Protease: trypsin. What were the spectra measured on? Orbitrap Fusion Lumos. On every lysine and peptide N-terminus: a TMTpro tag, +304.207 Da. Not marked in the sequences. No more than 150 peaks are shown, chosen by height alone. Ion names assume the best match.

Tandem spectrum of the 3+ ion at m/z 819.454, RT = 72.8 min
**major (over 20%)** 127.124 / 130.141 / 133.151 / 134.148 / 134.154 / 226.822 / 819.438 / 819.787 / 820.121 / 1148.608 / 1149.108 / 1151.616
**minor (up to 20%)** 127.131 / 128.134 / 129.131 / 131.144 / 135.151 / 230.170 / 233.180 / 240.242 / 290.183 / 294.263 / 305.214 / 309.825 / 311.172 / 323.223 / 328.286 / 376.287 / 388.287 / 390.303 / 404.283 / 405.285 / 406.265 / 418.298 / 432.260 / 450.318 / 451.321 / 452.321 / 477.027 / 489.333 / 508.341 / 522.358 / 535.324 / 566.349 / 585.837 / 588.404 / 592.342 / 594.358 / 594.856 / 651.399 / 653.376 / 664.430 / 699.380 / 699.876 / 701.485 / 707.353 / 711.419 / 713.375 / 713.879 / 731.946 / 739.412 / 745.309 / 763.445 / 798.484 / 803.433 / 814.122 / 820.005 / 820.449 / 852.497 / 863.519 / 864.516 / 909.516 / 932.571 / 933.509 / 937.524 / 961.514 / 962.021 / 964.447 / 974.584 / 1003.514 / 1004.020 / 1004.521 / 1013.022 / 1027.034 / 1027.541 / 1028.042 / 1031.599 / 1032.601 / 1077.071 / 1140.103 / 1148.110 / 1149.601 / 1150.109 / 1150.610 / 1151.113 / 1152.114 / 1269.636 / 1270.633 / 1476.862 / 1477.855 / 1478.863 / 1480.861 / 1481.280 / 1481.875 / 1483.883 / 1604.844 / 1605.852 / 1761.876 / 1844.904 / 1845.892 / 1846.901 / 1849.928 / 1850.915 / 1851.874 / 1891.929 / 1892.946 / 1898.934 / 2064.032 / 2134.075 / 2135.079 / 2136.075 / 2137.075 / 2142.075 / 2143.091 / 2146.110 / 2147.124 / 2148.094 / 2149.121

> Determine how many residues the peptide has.
The peptide is 18 residues long.

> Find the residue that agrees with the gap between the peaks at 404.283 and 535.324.
The two peaks differ by 131.041; this matches methionine (M), residue mass 131.040.

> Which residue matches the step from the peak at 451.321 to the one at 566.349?
They sit 115.028 apart, and that matches aspartate (D) (residue mass 115.027).

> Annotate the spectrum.
451.32 y1 +K, 566.35 y2 +D, 653.38 y3 +S, 863.52 y5 +PI, 432.26 y5^2+, 1031.60 y7 +PA, 594.36 y8^2+ +R, 1604.84 y13, 961.51 y16^2+ +GFI, 1027.03 y17^2+ +M, 404.28 b1 +V, 535.32 b2 +M, 592.34 b3 +G, 739.41 b4 +F, 852.50 b5 +I, 909.52 b6 +G, 1269.64 b10, 713.38 b11^2+ +R, 1003.51 b17^2+, 585.84 y8-NH3^2+, 376.29 a1, 711.42 a4, 305.21 cleaved tag, 127.12 reporter, 127.13 reporter, 128.13 reporter, 129.13 reporter, 130.14 reporter, 131.14 reporter, 133.15 reporter, 134.15 reporter, 134.15 reporter, 135.15 reporter, 405.29 b1 M+1, 452.32 y1 M+1, 594.86 y8^2+ M+1, 713.88 b11^2+ M+1, 864.52 y5 M+1, 962.02 y16^2+ M+1, 1004.02 b17^2+ M+1, 1004.52 b17^2+ M+2, 1032.60 y7 M+1, 1270.63 b10 M+1, 1605.85 y13 M+1

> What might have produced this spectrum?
{"VMGFIGGTSDRPAPISDK": "99%"}

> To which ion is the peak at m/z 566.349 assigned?
m/z 566.349 is labelled y2, which refers to the last 2 residues (DK), charge 1+.